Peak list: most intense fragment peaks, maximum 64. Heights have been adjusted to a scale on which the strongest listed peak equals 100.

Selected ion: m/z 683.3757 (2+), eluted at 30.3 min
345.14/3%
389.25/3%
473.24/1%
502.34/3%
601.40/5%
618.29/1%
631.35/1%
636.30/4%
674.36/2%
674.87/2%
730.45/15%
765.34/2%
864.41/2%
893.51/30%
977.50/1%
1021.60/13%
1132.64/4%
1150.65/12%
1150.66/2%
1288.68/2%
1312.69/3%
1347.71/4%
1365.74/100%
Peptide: SQEKYEVLLTR
ID confidence: low
Other candidates: SQEKYEVILTR - low
Mass alone cannot separate the I and L versions.
Precursor neutral mass: 1364.737 Da
Assignments, taking the likeliest candidate:
| m/z | ion |
|---|---|
| 389.25 | y3 |
| 502.34 | y4 |
| 601.40 | y5 |
| 730.45 | y6 |
| 893.51 | y7 |
| 1021.60 | y8 |
| 1150.65 | y9 |
| 345.14 | b3 |
| 473.24 | b4 |
| 636.30 | b5 |
| 765.34 | b6 |
| 864.41 | b7 |
| 977.50 | b8 |
| 1132.64 | y9-H2O |
| 631.35 | y10-NH3++ |
| 618.29 | b5-H2O |
| 674.36 | prec-H2O++ |
| 1365.74 | prec |
| 674.87 | prec-H2O++ isotope |

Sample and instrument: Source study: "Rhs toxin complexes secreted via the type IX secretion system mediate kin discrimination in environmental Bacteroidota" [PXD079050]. Species: Chryseobacterium nematophagum. The study asks how Rhs toxin complexes (RtnA, RtnB, RtnC) of Chryseobacterium nematophagum are secreted and whether secretion depends on the type IX secretion system. Culture supernatant proteins (secretomes) from wild type and a T9SS mutant were compared by label-free proteomics, three replicates each. The sample: material: culture supernatant (secreted proteins); time: overnight culture; extract: TCA precipitation. The protease used was trypsin. Mass spectrometer: timsTOF HT.